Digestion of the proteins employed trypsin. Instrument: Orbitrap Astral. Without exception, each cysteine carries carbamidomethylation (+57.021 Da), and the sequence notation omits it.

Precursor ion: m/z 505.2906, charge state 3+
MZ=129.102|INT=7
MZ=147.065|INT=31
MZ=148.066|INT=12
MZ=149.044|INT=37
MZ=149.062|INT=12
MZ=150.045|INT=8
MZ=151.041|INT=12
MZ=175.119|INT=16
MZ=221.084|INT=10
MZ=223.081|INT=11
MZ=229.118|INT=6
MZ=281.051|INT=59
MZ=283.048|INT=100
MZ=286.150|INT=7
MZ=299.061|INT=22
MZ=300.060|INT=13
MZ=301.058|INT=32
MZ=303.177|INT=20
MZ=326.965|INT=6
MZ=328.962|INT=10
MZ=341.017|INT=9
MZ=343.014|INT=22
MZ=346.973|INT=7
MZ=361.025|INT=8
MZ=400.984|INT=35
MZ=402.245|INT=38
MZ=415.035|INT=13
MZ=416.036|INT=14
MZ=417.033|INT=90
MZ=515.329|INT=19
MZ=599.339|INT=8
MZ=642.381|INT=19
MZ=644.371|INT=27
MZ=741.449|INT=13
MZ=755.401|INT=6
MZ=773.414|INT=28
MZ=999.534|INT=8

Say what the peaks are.
175.119  y1 +R
303.177  y2 +Q
402.245  y3 +V
515.329  y4 +L
644.371  y5 +E
773.414  y6 +E
642.381  b6
741.449  b7 +V
999.534  b9 +EE
286.150  y2-17
755.401  y6-18

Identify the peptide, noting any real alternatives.
AKLESLVEELVQR [99%]

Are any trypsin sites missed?
Total missed: 1 (after K2).